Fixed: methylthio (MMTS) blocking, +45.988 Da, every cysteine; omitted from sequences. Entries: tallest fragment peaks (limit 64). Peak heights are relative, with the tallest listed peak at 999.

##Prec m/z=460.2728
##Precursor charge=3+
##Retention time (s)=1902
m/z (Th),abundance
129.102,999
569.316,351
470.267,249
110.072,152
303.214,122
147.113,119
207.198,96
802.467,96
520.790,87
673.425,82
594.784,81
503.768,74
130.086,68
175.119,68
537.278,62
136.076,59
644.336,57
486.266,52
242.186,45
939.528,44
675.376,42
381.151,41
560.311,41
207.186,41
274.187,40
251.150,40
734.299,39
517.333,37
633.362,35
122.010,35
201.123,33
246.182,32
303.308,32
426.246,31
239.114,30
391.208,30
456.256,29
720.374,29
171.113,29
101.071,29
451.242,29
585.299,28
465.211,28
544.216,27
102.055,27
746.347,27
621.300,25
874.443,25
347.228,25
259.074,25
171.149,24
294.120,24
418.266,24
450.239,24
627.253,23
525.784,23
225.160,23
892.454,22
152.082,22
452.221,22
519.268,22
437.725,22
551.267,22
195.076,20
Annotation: 147.11 [y1 +K]; 246.18 [y2 +V]; 347.23 [y3 +T]; 418.27 [y4 +A]; 517.33 [y5 +V]; 673.43 [y7 +GV]; 802.47 [y8 +E]; 939.53 [y9 +H]; 470.27 [y9++]; 520.79 [y10++ +T]; 569.32 [y11++ +P]; 633.36 [y12++ +K]; 242.19 [b2 +LK]; 129.10 [y1-H2O]; 130.09 [y1-NH3]; 201.12 [y4-NH3++]; 225.16 [b2-NH3]; 465.21 [PTHE internal]; 621.30 [PTHEGV internal]; 102.06 [imm(E)]; 110.07 [imm(H)]
Rank 1: LKPTHEGVVATVK 99%
Modifications: none | Monoisotopic mass: 1377.7980 Da | Precursor error: -1.0 ppm | Source protein: Nuclear receptor corepressor 2 (Ncor2, Q9WU42) | Species: Mus musculus | Neutral mass: 1377.797 Da | Order not shown by the fragments: G7-V8

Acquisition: The sample was obtained from Mus musculus. The protease used was trypsin. Fragmentation | HCD.